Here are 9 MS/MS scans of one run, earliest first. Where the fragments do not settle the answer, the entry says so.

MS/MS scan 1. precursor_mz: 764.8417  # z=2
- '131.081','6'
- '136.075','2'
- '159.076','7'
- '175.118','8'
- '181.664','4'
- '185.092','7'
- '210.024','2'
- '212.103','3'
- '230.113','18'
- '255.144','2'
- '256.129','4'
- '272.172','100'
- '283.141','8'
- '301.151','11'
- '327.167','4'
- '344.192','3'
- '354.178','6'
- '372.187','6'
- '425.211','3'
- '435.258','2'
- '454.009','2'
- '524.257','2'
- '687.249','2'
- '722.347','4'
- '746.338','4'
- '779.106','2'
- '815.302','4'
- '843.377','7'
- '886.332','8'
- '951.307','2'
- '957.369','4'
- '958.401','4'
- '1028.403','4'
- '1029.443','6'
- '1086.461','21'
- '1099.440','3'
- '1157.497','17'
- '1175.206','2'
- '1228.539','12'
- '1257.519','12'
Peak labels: y1 (175.118), y2 (272.172), y4 (524.257), y6 (843.377), y7 (958.401), y8 (1029.443), y9 (1086.461), y10 (1157.497), y11 (1228.539), b2 (159.076), b3 (230.113), b4 (301.151), b5 (372.187), b13 (1257.519), y2-17 (255.144), b3-18 (212.103), b4-18 (283.141), b5-18 (354.178), b6-18 (425.211), a2 (131.081), a5 (344.192)
Putative peptide: SAAAAAGADEW[Trp->Kynurenin]HDPR 90%

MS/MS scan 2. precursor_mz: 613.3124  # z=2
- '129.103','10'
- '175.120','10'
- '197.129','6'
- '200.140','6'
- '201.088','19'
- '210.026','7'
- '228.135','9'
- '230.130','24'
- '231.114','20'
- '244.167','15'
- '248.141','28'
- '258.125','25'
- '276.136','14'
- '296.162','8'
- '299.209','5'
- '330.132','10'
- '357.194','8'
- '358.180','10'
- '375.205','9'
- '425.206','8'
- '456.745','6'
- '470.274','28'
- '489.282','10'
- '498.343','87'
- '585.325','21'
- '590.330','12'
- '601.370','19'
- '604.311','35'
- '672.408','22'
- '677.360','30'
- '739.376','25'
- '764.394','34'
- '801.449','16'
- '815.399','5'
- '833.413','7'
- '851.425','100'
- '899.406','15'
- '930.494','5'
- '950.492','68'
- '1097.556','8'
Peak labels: y10 (950.492), y11 (1097.556), b2 (276.136), b3 (375.205), b8 (851.425), y3-18 (228.135), y9-18 (833.413), b2-18 (258.125), b3-18 (357.194), b3-17 (358.180), a2 (248.141), precursor-18^2 (604.311)
Putative peptide: QFVGGAYKEVGA 65%

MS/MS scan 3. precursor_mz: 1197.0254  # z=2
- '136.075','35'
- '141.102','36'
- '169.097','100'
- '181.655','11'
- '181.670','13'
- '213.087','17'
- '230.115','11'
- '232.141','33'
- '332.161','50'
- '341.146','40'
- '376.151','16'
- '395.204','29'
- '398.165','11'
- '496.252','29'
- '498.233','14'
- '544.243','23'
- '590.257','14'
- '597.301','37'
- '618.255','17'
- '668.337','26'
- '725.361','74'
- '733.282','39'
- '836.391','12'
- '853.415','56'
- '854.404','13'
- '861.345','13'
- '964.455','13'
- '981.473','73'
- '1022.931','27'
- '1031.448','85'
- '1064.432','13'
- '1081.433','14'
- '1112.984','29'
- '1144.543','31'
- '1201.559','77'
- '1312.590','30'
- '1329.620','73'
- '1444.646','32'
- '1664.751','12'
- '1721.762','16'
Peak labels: y2 (232.141), y3 (395.204), y4 (496.252), y5 (597.301), y6 (668.337), y7 (725.361), y8 (853.415), y9 (981.473), y10 (1144.543), y11 (1201.559), y12 (1329.620), y13 (1444.646), y15 (1664.751), y16 (1721.762), y19^2 (1031.448), y20^2 (1112.984), b2 (169.097), b3 (332.161), b5 (544.243), b10 (1064.432), y8-17 (836.391), y9-17 (964.455), y12-17 (1312.590), y19-17^2 (1022.931), a2 (141.102), internal PD (213.087), internal GAT (230.115), internal PDQ (341.146), internal YPD (376.151), internal PDQG (398.165), internal PDQGGY (618.255), Y immonium (136.075)
Putative peptide: PAYPDQGGYDQGYQQGATTYGR 99%

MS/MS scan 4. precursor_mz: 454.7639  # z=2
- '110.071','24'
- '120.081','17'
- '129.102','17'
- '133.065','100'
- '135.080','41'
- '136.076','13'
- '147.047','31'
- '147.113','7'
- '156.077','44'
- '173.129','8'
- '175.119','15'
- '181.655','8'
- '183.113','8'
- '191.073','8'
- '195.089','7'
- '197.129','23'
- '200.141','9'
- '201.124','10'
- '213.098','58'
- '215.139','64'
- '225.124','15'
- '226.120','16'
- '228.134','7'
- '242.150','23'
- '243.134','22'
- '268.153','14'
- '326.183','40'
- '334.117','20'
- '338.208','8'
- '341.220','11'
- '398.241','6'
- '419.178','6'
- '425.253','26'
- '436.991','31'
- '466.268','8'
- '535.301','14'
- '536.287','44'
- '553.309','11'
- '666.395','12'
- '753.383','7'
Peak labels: y1 (156.077), y2 (213.098), y3 (326.183), y4 (425.253), y5 (553.309), y6 (666.395), b2 (243.134), y2-18 (195.089), y5-17 (536.287), b2-18 (225.124), b3-18 (338.208), b4-18 (466.268), a2 (215.139), internal QV-28 (200.141), internal QV (228.134), internal IQ (242.150), internal IQV (341.220), internal QVLG (398.241), H immonium (110.071)
Putative peptide: ELIQVLGH 99%

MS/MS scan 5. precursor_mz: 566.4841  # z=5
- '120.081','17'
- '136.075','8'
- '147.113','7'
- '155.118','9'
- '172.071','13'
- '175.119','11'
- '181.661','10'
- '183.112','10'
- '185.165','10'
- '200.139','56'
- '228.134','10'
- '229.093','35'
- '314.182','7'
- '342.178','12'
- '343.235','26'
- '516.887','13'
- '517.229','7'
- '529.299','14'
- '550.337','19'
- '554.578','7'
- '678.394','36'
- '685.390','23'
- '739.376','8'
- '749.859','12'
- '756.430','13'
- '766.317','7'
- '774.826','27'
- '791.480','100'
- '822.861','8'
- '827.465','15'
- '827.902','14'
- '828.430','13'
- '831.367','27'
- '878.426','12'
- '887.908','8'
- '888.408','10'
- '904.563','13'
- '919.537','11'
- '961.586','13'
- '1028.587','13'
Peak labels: y1 (147.113), y3 (343.235), y5 (529.299), y7 (685.390), y8 (756.430), y9 (827.465), y14^2 (749.859), y16^2 (827.902), y17^2 (878.426), b2 (228.134), a2 (200.139), Y immonium (136.075)
Putative peptide: NLPAGHGLNAQTGVYEDLLAAGVADPVK + a calcium ion in place of two protons (+37.947 Da) (site open) 40%

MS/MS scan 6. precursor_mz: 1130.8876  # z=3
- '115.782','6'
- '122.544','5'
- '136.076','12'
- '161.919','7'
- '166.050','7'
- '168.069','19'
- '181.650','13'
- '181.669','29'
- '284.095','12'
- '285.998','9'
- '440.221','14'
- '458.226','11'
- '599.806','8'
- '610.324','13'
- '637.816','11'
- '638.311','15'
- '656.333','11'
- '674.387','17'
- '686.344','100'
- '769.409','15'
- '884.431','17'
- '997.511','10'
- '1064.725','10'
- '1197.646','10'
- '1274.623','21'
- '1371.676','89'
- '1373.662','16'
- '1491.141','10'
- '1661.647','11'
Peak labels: y6 (674.387), y12 (1274.623), y12^2 (637.816), y13 (1371.676), y13^2 (686.344), b7 (656.333), b8 (769.409), b9 (884.431), b10 (997.511), b7-18 (638.311), Y immonium (136.076)
Putative peptide: EGADIVALDIC[Carbamidomethyl]APVSGSVTYPPATSEDLGETVR as its M+1 isotope 60%

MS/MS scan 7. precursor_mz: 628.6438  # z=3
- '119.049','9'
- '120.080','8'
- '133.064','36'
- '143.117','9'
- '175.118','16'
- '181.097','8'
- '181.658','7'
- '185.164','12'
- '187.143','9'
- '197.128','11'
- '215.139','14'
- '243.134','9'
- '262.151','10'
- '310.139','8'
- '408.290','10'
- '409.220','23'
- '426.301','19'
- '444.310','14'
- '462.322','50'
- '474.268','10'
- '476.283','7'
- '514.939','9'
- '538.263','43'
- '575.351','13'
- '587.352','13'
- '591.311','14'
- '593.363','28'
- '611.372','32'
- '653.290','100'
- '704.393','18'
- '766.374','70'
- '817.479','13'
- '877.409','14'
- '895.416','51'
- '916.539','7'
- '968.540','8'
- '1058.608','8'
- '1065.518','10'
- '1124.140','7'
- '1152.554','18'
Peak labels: y1 (175.118), y2 (262.151), y3 (409.220), y4 (538.263), y5 (653.290), y6 (766.374), y7 (895.416), y9 (1065.518), y10 (1152.554), y7-18 (877.409), internal TI-28 (187.143), internal TI-18 (197.128), internal TI (215.139), internal LE (243.134), F immonium (120.080)
Putative peptide: GGNW[Trp->Kynurenin]TIVSGLEIDEFSR 80%

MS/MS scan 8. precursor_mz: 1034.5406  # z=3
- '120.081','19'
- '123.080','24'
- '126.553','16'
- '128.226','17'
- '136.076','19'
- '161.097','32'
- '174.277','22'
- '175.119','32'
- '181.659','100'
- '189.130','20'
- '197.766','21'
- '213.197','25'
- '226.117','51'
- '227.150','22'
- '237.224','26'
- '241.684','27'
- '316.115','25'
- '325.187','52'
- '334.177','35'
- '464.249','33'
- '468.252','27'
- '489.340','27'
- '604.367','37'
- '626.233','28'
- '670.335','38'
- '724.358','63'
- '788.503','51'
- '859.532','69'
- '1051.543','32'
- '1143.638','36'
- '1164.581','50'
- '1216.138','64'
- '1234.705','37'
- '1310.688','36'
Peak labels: y4 (489.340), y5 (604.367), y8 (859.532), y11 (1234.705), y23^2 (1216.138), b7 (670.335), b5-18 (464.249), internal PQV (325.187), F immonium (120.081)
Putative peptide: PSPTVTSPQVAVNDIGSSEDFLAAIDKTIK as its M+1 isotope 60%

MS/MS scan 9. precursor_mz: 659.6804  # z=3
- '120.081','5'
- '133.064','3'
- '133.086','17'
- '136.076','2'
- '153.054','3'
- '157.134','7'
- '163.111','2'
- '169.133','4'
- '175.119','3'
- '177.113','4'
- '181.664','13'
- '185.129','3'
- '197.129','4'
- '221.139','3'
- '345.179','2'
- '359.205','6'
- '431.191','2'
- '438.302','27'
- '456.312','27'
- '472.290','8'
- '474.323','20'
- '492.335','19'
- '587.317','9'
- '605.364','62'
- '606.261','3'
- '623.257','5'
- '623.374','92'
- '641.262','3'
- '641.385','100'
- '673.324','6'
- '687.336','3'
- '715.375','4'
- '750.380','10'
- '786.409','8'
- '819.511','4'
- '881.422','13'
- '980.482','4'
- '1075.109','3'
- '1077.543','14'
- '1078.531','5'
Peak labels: y1 (175.119), y3 (359.205), y4 (472.290), y5 (587.317), y6 (750.380), y7 (881.422), y8 (980.482), y9 (1077.543), b2 (185.129), b6 (673.324), b7 (786.409), a2 (157.134), Y immonium (136.076)
Putative peptide: AIMEEVLLPVMYDIPSR as its M+1 isotope 99%

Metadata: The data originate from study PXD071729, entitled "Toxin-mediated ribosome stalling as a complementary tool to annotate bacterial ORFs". The biological source of the sample is Mycobacterium tuberculosis H37Rv. Enzymatic digestion was performed using trypsin. MS instrument: Orbitrap Eclipse.